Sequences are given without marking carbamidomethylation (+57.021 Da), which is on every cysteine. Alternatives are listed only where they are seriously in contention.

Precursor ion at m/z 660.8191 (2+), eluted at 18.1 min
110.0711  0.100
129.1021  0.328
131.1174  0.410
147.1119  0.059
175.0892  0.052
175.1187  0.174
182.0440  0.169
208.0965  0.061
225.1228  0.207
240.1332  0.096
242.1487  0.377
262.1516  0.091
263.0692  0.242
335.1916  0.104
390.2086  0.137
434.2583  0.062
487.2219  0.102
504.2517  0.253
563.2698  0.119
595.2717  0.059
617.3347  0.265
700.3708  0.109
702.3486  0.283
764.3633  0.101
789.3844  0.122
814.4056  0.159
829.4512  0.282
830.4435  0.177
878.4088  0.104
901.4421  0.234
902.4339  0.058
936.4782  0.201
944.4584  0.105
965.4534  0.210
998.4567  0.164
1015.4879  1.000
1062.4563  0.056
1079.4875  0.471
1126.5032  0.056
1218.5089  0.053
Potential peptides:
#1 IQNSNM[+15.9949]LNQSR (high)
Modified residues: oxidation on M6 | Formula: C51H89N19O20S | Precursor mass error: -1.2 ppm | Intensity explained: 53% | Backbone bonds with an ion: 9 of 10
Fragment assignments: y1 (175.12), y2 (262.15), y3 (390.21), y4 (504.25), y5 (617.33), y6 (764.36), y7 (878.41), y8 (965.45), y9 (1079.49), b2 (242.15), y4-NH3 (487.22), y6-CH4SO (700.37), y8-CH4SO (901.44), y9-CH4SO (1015.49), y9-NH3 (1062.46), y10-H2O++ (595.27), b2-NH3 (225.12)

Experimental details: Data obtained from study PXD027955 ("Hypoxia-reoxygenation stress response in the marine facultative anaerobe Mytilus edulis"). The biological material was derived from Mytilus edulis. The peptides result from digestion with trypsin. For these measurements the instrument was Q Exactive.